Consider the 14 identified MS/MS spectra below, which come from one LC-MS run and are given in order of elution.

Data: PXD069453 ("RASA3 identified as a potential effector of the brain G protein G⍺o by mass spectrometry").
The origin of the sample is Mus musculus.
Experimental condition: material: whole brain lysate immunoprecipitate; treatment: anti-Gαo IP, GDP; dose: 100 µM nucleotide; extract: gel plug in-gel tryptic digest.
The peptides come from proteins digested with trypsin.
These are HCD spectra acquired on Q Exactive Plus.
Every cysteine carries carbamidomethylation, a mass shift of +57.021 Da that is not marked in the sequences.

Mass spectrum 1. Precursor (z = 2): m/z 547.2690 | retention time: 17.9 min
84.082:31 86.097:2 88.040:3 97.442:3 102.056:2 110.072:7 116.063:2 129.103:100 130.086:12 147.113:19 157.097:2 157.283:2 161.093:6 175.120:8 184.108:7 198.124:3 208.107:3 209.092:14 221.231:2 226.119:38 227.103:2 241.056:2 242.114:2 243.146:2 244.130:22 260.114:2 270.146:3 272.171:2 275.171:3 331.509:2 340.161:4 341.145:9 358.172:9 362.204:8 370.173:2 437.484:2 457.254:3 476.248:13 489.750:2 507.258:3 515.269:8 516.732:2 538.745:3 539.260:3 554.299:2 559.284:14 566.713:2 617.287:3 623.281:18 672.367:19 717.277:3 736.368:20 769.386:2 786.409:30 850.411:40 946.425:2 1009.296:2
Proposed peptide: DKNLM[+15.9949]NSGAK
Certainty: secure, 99%
Precursor error: +0.1 ppm | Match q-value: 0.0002 | Species: Mus musculus
Labelled peaks: 147.113 is y1, 275.171 is y3, 362.204 is y4, 476.248 is y5, 623.281 is y6, 736.368 is y7, 850.411 is y8, 244.130 is b2, 358.172 is b3, 129.103 is y1-H2O, 130.086 is y1-NH3, 559.284 is y6-CH4SO, 672.367 is y7-CH4SO, 786.409 is y8-CH4SO, 226.119 is b2-H2O, 227.103 is b2-NH3, 340.161 is b3-H2O, 341.145 is b3-NH3, 88.040 is a1, 515.269 is precursor-CH4SO++, 243.146 is int KN, 84.082 is immonium K-NH3, 86.097 is immonium L/I

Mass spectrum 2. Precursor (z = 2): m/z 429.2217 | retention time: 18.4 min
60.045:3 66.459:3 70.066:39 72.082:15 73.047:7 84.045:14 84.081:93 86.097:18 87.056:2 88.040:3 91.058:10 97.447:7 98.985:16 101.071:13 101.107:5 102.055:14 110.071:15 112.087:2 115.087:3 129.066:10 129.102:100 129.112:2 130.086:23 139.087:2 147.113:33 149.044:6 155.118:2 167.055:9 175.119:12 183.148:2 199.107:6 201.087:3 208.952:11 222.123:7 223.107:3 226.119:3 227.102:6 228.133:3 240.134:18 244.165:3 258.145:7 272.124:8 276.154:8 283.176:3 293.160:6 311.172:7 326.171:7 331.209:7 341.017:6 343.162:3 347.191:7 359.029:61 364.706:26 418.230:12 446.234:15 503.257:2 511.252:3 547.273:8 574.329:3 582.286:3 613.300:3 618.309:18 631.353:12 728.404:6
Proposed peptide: [-17.0265]-QKAEAAEK
Certainty: secure, 99%
Precursor error: -0.2 ppm | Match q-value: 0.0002 | Species: Mus musculus
Labelled peaks: 147.113 is y1, 276.154 is y2, 347.191 is y3, 418.230 is y4, 547.273 is y5, 618.309 is y6, 240.134 is b2, 311.172 is b3, 511.252 is b5, 582.286 is b6, 129.102 is y1-H2O, 130.086 is y1-NH3, 258.145 is y2-H2O, 222.123 is b2-H2O, 223.107 is b2-NH3, 293.160 is b3-H2O, 84.045 is a1, 283.176 is a3, 272.124 is int AEA, 343.162 is int AEAA, 84.081 is immonium K-NH3, 101.071 is immonium Q, 101.107 is immonium K, 102.055 is immonium E

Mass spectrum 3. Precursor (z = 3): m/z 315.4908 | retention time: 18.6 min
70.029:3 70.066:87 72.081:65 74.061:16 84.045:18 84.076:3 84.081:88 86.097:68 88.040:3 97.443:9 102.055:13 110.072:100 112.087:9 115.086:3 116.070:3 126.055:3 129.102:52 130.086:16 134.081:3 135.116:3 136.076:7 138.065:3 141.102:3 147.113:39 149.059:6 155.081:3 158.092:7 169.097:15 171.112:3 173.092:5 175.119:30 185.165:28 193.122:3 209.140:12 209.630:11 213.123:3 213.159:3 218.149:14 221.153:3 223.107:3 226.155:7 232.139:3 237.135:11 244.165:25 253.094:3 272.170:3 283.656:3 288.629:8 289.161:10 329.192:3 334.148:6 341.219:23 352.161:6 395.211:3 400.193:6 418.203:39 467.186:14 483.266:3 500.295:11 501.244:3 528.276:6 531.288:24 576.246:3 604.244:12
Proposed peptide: HVDDHPPK
Certainty: secure, 99%
Precursor error: -0.6 ppm | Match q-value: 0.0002 | Species: Mus musculus
Labelled peaks: 147.113 is y1, 74.061 is y1++, 244.165 is y2, 341.219 is y3, 171.112 is y3++, 237.135 is b2, 352.161 is b3, 467.186 is b4, 604.244 is b5, 129.102 is y1-H2O, 130.086 is y1-NH3, 226.155 is y2-H2O, 334.148 is b3-H2O, 209.140 is a2, 253.094 is int DH, 70.066 is immonium P, 72.081 is immonium V, 84.081 is immonium K-NH3, 88.040 is immonium D, 110.072 is immonium H

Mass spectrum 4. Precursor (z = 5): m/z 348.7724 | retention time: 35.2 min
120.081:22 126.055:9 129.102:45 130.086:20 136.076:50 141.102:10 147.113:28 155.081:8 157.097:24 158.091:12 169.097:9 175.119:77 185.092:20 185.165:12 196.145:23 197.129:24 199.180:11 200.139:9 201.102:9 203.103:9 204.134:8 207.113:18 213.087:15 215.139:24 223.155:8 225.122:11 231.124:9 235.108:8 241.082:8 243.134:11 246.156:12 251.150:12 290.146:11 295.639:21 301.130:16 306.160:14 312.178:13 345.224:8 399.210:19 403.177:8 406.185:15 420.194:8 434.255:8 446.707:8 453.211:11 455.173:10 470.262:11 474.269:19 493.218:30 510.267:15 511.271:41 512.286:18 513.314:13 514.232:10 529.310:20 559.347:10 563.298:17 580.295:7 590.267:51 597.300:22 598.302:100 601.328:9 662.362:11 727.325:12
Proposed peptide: VLEAGDKHYHPSCAR
Certainty: secure, 99%
Precursor error: +2.7 ppm | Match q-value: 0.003
Labelled peaks: 175.119 is y1, 246.156 is y2, 406.185 is y3, 493.218 is y4, 590.267 is y5, 295.639 is y5++, 727.325 is y6, 514.232 is y8++, 470.262 is b5, 158.091 is y1-NH3, 185.165 is a2, 136.076 is immonium Y

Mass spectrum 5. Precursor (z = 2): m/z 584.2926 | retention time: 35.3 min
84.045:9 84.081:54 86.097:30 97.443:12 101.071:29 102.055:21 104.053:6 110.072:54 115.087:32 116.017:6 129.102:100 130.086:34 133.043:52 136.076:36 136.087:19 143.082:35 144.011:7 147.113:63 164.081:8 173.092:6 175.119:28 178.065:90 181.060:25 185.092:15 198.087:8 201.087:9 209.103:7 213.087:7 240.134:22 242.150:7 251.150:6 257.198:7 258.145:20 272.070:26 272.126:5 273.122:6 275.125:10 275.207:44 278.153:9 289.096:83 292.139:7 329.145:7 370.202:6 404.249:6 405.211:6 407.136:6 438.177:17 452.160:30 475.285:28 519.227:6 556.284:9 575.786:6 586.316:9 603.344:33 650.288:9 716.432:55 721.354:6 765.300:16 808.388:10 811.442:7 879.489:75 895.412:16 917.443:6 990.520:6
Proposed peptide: CQYLQAEKK
Certainty: secure, 99%
Precursor error: -4.1 ppm | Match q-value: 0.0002 | Species: Mus musculus
Labelled peaks: 147.113 is y1, 275.207 is y2, 404.249 is y3, 475.285 is y4, 603.344 is y5, 716.432 is y6, 879.489 is y7, 289.096 is b2, 452.160 is b3, 129.102 is y1-H2O, 130.086 is y1-NH3, 257.198 is y2-H2O, 586.316 is y5-NH3, 990.520 is y8-NH3, 272.070 is b2-NH3, 133.043 is a1, 575.786 is precursor-NH3++, 173.092 is int AE-CO, 201.087 is int AE, 240.134 is int EK-H2O, 242.150 is int LQ, 258.145 is int EK, 329.145 is int QAE, 405.211 is int QYL, 84.045 is immonium E-H2O, 84.081 is immonium K-NH3, 86.097 is immonium L/I, 101.071 is immonium Q, 102.055 is immonium E, 136.076 is immonium Y

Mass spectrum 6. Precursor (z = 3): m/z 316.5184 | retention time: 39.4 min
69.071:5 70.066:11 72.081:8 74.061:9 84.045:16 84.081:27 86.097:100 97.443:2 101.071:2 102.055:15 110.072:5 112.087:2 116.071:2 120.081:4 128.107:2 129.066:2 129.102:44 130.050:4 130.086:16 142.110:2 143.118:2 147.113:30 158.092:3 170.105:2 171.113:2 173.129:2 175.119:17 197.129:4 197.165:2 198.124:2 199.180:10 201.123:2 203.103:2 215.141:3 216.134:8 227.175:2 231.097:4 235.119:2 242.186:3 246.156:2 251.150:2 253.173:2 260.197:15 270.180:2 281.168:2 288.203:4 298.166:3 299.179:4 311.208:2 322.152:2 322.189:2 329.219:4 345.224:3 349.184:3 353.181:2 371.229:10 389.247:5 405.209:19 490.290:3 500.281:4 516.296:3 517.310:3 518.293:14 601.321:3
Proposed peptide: SKIETELK
Certainty: secure, 99%
Precursor error: -0.1 ppm | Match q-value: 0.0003 | Species: Mus musculus
Labelled peaks: 147.113 is y1, 74.061 is y1++, 260.197 is y2, 490.290 is y4, 216.134 is b2, 329.219 is b3, 129.102 is y1-H2O, 130.086 is y1-NH3, 242.186 is y2-H2O, 371.229 is y3-H2O, 601.321 is y5-H2O, 198.124 is b2-H2O, 311.208 is b3-H2O, 203.103 is int ET-CO, 231.097 is int ET, 84.045 is immonium E-H2O, 84.081 is immonium K-NH3, 86.097 is immonium L/I, 102.055 is immonium E

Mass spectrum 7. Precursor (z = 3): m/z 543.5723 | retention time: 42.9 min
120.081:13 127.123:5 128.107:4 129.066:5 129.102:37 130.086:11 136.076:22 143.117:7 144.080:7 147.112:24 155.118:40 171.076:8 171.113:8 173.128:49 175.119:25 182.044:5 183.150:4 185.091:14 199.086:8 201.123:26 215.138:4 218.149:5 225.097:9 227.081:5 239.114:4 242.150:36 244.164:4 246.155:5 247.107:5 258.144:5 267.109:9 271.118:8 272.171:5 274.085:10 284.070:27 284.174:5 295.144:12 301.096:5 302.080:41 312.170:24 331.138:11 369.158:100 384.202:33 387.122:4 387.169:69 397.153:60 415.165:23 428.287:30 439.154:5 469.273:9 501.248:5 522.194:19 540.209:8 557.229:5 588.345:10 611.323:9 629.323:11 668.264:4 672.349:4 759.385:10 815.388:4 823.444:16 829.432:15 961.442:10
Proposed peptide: HEDGTQSDSEDPLAK
Certainty: secure, 99%
Precursor error: -0.7 ppm | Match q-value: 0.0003 | Species: Mus musculus
Labelled peaks: 147.112 is y1, 218.149 is y2, 428.287 is y4, 672.349 is y6, 759.385 is y7, 961.442 is y9, 267.109 is b2, 439.154 is b4, 540.209 is b5, 668.264 is b6, 129.102 is y1-H2O, 130.086 is y1-NH3, 201.123 is y2-NH3, 522.194 is b5-H2O, 239.114 is a2

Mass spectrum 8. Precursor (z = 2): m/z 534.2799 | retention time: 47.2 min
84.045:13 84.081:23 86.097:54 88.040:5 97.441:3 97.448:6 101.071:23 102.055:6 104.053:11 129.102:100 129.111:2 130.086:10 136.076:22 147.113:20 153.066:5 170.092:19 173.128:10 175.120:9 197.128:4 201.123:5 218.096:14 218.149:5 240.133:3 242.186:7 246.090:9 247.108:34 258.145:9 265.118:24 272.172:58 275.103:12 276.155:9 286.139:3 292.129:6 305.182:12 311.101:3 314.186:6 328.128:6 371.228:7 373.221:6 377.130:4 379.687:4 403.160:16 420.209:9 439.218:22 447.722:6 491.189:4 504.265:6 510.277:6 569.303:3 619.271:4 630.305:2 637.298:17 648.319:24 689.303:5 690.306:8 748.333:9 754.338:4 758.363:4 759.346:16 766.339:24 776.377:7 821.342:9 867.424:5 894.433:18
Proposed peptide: SLDEIHPTR
Certainty: probable, 90%
Precursor error: +4.2 ppm | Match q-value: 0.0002 | Species: Mus musculus
Labelled peaks: 175.120 is y1, 373.221 is y3, 510.277 is y4, 867.424 is y7, 201.123 is b2, 173.128 is a2, 84.045 is immonium E-H2O, 86.097 is immonium L/I, 88.040 is immonium D, 102.055 is immonium E

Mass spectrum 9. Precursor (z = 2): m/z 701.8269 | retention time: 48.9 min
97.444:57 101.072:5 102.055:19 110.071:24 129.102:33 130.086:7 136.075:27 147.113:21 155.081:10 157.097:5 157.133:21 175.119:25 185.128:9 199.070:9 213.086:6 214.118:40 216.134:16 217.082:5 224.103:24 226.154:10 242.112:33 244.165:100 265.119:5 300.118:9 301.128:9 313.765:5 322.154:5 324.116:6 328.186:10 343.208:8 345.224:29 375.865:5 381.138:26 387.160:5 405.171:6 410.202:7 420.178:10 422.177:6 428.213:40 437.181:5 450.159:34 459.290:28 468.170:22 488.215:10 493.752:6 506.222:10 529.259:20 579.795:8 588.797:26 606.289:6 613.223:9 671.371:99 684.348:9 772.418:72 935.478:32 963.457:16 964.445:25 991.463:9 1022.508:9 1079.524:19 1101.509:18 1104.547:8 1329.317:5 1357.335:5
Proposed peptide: [-17.0265]-QDPGSYTPDSKPK
Certainty: secure, 99%
Precursor error: -1.4 ppm | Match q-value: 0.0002 | Species: Mus musculus
Labelled peaks: 147.113 is y1, 244.165 is y2, 459.290 is y4, 671.371 is y6, 772.418 is y7, 935.478 is y8, 1022.508 is y9, 1079.524 is y10, 588.797 is y11++, 324.116 is b3, 381.138 is b4, 468.170 is b5, 129.102 is y1-H2O, 130.086 is y1-NH3, 226.154 is y2-H2O, 579.795 is y11-H2O++, 450.159 is b5-H2O, 613.223 is b6-H2O, 199.070 is a2, 155.081 is int PG, 213.086 is int DP, 216.134 is int SK, 224.103 is int PGS-H2O, 242.112 is int PGS, 265.119 is int YT, 300.118 is int PDS, 428.213 is int PDSK, 506.222 is int PGSYT, 101.072 is immonium Q, 136.075 is immonium Y

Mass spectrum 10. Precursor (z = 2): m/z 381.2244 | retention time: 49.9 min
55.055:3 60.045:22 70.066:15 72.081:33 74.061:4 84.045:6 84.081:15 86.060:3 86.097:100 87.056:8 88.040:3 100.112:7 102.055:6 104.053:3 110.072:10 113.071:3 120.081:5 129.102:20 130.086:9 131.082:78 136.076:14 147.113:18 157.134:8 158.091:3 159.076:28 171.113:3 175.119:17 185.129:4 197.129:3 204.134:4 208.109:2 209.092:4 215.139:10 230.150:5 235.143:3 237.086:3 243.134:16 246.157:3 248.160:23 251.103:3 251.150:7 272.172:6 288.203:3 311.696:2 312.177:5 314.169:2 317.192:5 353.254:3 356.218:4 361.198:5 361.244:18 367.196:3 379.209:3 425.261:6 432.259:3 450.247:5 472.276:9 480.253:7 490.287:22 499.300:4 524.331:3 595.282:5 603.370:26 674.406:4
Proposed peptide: SAIELTK
Certainty: secure, 99%
Precursor error: +1.5 ppm | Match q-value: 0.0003 | Species: Mus musculus
Labelled peaks: 147.113 is y1, 248.160 is y2, 361.244 is y3, 490.287 is y4, 603.370 is y5, 674.406 is y6, 159.076 is b2, 129.102 is y1-H2O, 130.086 is y1-NH3, 230.150 is y2-H2O, 472.276 is y4-H2O, 60.045 is a1, 131.082 is a2, 157.134 is int AI-CO, 185.129 is int AI, 197.129 is int LT-H2O, 215.139 is int LT, 243.134 is int IE, 314.169 is int AIE, 356.218 is int IEL, 74.061 is immonium T, 84.045 is immonium E-H2O, 84.081 is immonium K-NH3, 86.097 is immonium L/I, 102.055 is immonium E
Looks chimeric with: HLQAVDYAAR [z=3] - 175.119 is y1, 246.157 is y2, 251.150 is b2, 317.192 is y3, 379.209 is b3, 450.247 is b4, 480.253 is y4, 595.282 is y5

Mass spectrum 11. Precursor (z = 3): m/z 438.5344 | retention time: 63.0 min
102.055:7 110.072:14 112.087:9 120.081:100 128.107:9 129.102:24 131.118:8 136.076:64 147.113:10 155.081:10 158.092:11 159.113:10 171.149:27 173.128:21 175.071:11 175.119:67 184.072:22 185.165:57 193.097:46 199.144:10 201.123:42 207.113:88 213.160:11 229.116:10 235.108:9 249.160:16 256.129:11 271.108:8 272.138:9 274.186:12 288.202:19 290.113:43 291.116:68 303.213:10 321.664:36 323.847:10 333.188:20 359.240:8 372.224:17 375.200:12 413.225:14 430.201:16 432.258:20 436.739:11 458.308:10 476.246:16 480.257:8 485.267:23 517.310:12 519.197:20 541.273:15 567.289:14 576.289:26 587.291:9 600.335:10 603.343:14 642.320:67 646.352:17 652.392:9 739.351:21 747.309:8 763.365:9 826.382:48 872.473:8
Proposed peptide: DRSCLDSFASR
Certainty: secure, 99%
Precursor error: -1.2 ppm | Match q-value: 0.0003 | Species: Mus musculus
Labelled peaks: 175.119 is y1, 333.188 is y3, 480.257 is y4, 567.289 is y5, 272.138 is b2, 519.197 is b4, 747.309 is b6, 158.092 is y1-NH3, 112.087 is immonium R-NH3, 120.081 is immonium F

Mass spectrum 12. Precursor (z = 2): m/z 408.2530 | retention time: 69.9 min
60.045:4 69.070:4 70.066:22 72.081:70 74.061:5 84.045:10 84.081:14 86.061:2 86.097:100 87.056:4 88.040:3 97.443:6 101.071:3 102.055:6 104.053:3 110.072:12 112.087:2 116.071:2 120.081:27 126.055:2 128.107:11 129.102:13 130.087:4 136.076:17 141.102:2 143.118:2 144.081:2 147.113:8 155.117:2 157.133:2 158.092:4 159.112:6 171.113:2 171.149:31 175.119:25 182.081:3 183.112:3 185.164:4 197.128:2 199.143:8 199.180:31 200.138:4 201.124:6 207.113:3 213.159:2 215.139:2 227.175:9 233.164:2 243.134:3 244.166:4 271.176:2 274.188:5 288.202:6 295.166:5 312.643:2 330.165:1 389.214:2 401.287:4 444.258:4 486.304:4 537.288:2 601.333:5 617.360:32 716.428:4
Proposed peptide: VVSELLR
Certainty: secure, 98%
Precursor error: +0.2 ppm | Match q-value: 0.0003 | Species: Mus musculus
Labelled peaks: 175.119 is y1, 288.202 is y2, 401.287 is y3, 617.360 is y5, 716.428 is y6, 199.143 is b2, 158.092 is y1-NH3, 271.176 is y2-NH3, 171.149 is a2, 199.180 is int LL-CO, 215.139 is int EL-CO, 227.175 is int LL, 243.134 is int EL, 330.165 is int SEL, 60.045 is immonium S, 72.081 is immonium V, 84.045 is immonium E-H2O, 86.097 is immonium L/I, 102.055 is immonium E, 112.087 is immonium R-NH3

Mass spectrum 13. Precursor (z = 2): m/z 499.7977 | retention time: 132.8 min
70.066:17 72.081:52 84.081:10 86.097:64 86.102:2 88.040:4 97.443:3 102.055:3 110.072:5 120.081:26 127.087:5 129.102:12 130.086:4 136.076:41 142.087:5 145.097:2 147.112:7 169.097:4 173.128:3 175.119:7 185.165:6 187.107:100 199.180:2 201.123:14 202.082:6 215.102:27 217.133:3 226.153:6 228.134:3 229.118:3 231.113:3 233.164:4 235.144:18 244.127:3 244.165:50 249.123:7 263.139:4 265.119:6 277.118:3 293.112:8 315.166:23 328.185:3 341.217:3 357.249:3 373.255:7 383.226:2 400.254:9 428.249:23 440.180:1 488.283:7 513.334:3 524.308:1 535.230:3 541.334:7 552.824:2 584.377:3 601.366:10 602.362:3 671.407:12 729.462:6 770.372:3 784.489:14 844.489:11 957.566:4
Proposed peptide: DVLSNLIPK
Certainty: secure, 99%
Precursor error: +0.1 ppm | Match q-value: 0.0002 | Species: Mus musculus
Labelled peaks: 147.112 is y1, 244.165 is y2, 357.249 is y3, 584.377 is y5, 671.407 is y6, 784.489 is y7, 215.102 is b2, 328.185 is b3, 129.102 is y1-H2O, 130.086 is y1-NH3, 226.153 is y2-H2O, 88.040 is a1, 187.107 is a2, 173.128 is int LS-CO, 201.123 is int LS, 202.082 is int SN, 228.134 is int NL, 315.166 is int LSN, 341.217 is int NLI, 428.249 is int LSNL, 70.066 is immonium P, 72.081 is immonium V, 84.081 is immonium K-NH3, 86.097 is immonium L/I

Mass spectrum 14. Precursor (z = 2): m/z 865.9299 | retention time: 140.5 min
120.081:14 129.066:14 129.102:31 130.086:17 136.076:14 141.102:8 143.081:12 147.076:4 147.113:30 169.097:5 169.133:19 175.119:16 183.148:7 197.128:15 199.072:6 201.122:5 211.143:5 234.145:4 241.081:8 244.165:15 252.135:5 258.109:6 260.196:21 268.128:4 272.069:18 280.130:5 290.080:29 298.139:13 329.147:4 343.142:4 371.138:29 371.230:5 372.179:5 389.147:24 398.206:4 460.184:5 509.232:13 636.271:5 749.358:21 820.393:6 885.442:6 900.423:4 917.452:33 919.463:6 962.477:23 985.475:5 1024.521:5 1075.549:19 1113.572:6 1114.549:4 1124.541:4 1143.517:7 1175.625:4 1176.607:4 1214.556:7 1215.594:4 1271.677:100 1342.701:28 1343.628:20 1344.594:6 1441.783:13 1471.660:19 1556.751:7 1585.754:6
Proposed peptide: ECVAPVLNVLTECAR
Certainty: secure, 99%
Precursor error: -2.2 ppm | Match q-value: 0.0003 | Species: Mus musculus
Labelled peaks: 175.119 is y1, 636.271 is y5, 749.358 is y6, 962.477 is y8, 1075.549 is y9, 1271.677 is y11, 1342.701 is y12, 1441.783 is y13, 290.080 is b2, 389.147 is b3, 460.184 is b4, 1556.751 is b14, 272.069 is b2-H2O, 371.138 is b3-H2O, 141.102 is int AP-CO, 169.097 is int AP, 169.133 is int PV-CO, 197.128 is int PV